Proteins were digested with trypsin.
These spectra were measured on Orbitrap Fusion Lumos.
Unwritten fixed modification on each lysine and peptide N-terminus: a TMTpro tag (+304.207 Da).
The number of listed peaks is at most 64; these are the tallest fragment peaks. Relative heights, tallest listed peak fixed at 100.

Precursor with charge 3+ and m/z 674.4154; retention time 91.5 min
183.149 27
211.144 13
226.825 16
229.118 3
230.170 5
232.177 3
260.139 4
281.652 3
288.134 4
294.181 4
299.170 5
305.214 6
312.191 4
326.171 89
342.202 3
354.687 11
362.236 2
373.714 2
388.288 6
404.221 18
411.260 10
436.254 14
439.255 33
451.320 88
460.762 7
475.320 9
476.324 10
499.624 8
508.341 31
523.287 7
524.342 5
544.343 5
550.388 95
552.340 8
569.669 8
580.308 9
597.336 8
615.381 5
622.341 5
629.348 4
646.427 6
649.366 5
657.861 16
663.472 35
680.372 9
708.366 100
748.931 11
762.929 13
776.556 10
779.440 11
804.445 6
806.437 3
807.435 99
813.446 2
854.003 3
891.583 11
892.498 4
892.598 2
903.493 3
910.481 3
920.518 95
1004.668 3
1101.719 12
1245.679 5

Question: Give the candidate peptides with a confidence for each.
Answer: MSGQVLPLDLLVK (0.99)

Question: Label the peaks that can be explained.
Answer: int. LP-28 (183.149), int. LP (211.144), int. LD (229.118), intact tag (305.214), int. PLD (326.171), int. LDL (342.202), b1 (436.254), int. LPLD (439.255), y1 (451.320), b2 (523.287), y2 (550.388), int. PLDLL (552.340), b3 (580.308), y3 (663.472), a4 (680.372), b4 (708.366), y4 (776.556), a5 (779.440), b5 (807.435), y5 (891.583), b6-17 (903.493), b6 (920.518), y6 (1004.668), y7 (1101.719), b9 (1245.679)

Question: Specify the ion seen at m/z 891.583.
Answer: m/z 891.583 is y5: the last 5 residues (DLLVK), charge 1+.

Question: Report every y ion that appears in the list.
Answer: y1, y2, y3, y4, y5, y6 and y7.